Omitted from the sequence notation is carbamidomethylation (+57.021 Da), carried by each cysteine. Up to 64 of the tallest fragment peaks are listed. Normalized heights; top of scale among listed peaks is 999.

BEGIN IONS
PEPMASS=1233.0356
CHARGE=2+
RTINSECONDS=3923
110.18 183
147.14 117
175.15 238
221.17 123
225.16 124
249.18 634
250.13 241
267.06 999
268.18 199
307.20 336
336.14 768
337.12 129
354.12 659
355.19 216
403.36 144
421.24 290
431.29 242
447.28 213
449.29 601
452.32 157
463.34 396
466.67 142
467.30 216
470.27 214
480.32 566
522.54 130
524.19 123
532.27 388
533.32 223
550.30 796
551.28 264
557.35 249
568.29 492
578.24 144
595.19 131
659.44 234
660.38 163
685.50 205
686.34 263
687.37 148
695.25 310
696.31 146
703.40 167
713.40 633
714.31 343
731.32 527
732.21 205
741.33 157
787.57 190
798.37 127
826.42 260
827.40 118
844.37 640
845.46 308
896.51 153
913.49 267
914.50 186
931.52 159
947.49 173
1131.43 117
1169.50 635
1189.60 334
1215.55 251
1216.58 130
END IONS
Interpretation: EHSLTYISPLETM[+15.9949]CTESYCK 99%
Formula: C104H161N25O38S3
Error: -1.2 ppm
Cleavages seen: 13 of 19
Neutral mass: 2464.057 Da
Fragment matches: 110.18 (imm. H), 147.14 (y1), 249.18 (b2-H2O), 267.06 (b2), 307.20 (y2), 336.14 (b3-H2O), 354.12 (b3), 355.19 (b3+i), 449.29 (b4-H2O), 467.30 (b4), 470.27 (y3), 550.30 (b5-H2O), 551.28 (b5-H2O+i), 557.35 (y4), 568.29 (b5), 686.34 (y5), 687.37 (y5+i), 703.40 (a6), 713.40 (b6-H2O), 714.31 (b6-H2O+i), 731.32 (b6), 732.21 (b6+i), 826.42 (b7-H2O), 827.40 (b7-H2O+i), 844.37 (b7), 845.46 (b7+i), 913.49 (b8-H2O), 914.50 (b8-H2O+i), 931.52 (b8), 947.49 (y7)

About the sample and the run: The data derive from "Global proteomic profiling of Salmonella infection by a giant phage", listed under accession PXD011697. The sample: organism: Salmonella enterica serovar Typhimurium; material: cells; medium: M9CA medium with glucose. Enzyme: trypsin. Instrument for these spectra: Orbitrap Fusion Lumos. The fragment scans are low resolution (about ±0.5 m/z).